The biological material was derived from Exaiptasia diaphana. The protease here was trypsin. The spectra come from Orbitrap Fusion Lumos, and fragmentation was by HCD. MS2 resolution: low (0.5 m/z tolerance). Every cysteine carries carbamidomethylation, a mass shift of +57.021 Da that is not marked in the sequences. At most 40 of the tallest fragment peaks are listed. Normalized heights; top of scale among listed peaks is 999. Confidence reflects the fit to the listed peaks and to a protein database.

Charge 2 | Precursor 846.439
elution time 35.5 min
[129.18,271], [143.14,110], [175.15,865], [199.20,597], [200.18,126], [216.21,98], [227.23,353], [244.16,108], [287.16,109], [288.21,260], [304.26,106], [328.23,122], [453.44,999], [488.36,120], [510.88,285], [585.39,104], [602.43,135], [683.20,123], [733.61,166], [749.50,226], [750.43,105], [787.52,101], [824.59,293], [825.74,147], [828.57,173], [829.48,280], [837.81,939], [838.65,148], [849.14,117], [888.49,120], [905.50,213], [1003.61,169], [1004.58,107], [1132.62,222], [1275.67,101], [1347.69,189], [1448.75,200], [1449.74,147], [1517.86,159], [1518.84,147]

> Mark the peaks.
y(1)+ +R at 175.15, y(2)+ +E at 304.26, y(4)+ +AL at 488.36, y(5)+ +N at 602.43, y(6)+ +F at 749.50, y(7)+ +R at 905.50, y(7)++ at 453.44, y(8)++ +D at 510.88, y(11)++ +SQE at 683.20, y(12)++ +T at 733.61, b(2)+ +LI at 227.23, b(3)+ +T at 328.23, b(7)+ at 787.52, b(11)+ at 1275.67, b(13)+ +LE at 1517.86, y(2)-NH3+ at 287.16, y(5)-NH3+ at 585.39, y(7)-NH3+ at 888.49, y(8)-NH3+ at 1003.61, y(9)-NH3+ at 1132.62, y(11)-NH3+ at 1347.69, y(12)-NH3+ at 1448.75, a(2)+ at 199.20, prec-H2O++ at 837.81, y(6)+ 13C at 750.43, y(8)-NH3+ 13C at 1004.58, y(12)-NH3+ 13C at 1449.74, b(13)+ 13C at 1518.84

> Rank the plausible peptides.
LITSQEDRFNALER
Est. probability: 0.99

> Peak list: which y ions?
y1, y2, y4, y5, y6, y7, y8, y11 and y12.

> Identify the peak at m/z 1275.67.
m/z 1275.67 represents b(11)+, namely the first 11 residues (LITSQEDRFNA), charge 1+.

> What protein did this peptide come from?
Spectrin beta chain (A0A913X4F3), residues 2110 to 2123 (shared; other genes: 1).